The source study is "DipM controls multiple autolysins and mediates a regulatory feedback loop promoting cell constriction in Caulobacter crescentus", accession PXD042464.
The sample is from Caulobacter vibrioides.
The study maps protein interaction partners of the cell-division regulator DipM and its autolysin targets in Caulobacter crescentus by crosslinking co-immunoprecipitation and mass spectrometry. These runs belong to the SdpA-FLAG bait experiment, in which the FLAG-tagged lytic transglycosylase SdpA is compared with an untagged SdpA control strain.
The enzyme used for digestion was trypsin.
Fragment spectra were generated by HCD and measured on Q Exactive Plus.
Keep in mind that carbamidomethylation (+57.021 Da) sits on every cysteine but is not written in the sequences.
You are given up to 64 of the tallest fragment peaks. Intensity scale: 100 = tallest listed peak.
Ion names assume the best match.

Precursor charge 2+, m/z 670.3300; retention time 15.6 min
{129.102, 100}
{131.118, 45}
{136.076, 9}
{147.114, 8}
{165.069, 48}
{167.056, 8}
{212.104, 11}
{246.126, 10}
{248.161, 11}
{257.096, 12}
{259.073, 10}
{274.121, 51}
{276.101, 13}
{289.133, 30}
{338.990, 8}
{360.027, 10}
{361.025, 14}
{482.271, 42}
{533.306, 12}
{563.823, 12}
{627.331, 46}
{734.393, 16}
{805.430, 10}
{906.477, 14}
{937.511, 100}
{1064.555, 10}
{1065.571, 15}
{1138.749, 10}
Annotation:
ion	m/z
y1-H2O	129.102
y7	734.393
y9	906.477
b2	276.101
y8	805.430
b2-NH3	259.073
y11	1064.555
y1	147.114
Best match: M[Oxidation]QSATASSLNSVK
Posterior probability: 90%
Next best: none in contention
Mods: oxidation on M1 | Error: +0.4 ppm | Bonds covered: 5 of 12 | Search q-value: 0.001 | Source protein: Flagellin FljL (fljL, P18914) | Position in protein: 53-65 | Taxon: Caulobacter vibrioides